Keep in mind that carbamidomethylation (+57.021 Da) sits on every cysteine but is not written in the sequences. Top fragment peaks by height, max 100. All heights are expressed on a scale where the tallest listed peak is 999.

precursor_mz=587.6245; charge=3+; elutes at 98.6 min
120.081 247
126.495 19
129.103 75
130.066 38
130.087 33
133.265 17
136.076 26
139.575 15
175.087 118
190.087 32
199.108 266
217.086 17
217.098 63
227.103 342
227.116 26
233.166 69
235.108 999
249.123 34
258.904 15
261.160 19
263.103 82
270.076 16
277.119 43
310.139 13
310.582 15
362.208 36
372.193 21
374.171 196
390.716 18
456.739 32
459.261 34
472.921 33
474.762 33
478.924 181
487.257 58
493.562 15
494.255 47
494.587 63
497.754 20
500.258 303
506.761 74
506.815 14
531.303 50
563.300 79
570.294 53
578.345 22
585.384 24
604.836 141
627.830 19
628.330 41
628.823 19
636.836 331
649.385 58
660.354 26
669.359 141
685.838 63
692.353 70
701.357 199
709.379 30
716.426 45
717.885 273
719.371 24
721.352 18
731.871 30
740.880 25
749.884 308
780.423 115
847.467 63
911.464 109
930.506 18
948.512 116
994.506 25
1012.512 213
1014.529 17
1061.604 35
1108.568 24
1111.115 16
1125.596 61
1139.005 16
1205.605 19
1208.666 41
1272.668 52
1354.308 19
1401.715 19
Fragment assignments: 578.345 = y4, 649.385 = y5, 780.423 = y6, 390.716 = y6^2, 911.464 = y7, 1012.512 = y8, 506.761 = y8^2, 1125.596 = y9, 563.300 = y9^2, 1272.668 = y10, 636.836 = y10^2, 1401.715 = y11, 701.357 = y11^2, 749.884 = y12^2, 500.258 = y12^3, 263.103 = b2, 129.103 = y1-18, 130.087 = y1-17, 277.119 = y2-17, 585.384 = y5-64, 716.426 = y6-64, 847.467 = y7-64, 948.512 = y8-64, 994.506 = y8-18, 474.762 = y8-64^2, 497.754 = y8-18^2, 1061.604 = y9-64, 1108.568 = y9-17, 531.303 = y9-64^2, 1208.666 = y10-64, 604.836 = y10-64^2, 627.830 = y10-18^2, 669.359 = y11-64^2, 692.353 = y11-18^2, 717.885 = y12-64^2, 740.880 = y12-18^2, 235.108 = a2, 199.108 = int PE-28, 227.103 = int PE, 233.166 = int FL-28, 261.160 = int FL, 362.208 = int FLT, 374.171 = int FPE, 487.257 = int PEFL, 120.081 = F immonium
Top candidate: DFPEFLTMMARKM[+15.9949]K (near certain, 99%)
PTMs: oxidation on M13 | Calculated mass: 1759.8460 Da | Explained intensity: 81% | Cleavages seen: 9 of 13 | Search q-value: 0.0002 | Protein: Calmodulin isoform X1 (LOC113505800, A0A7E5WVW2) | Location: 69-82 | Neutral mass: 1759.852 Da

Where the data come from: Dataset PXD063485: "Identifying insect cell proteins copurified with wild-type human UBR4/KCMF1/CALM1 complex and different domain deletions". The sample analysed here came from Trichoplusia ni. The sample: strain: High Five cells; material: purified recombinant human UBR4/KCMF1/CALM1 complex with copurified insect proteins; extract: HisTrap affinity and size-exclusion purification. Digestion protease: Asp-N. Mass spectrometer: Orbitrap Exploris 480. Fragmentation method: HCD.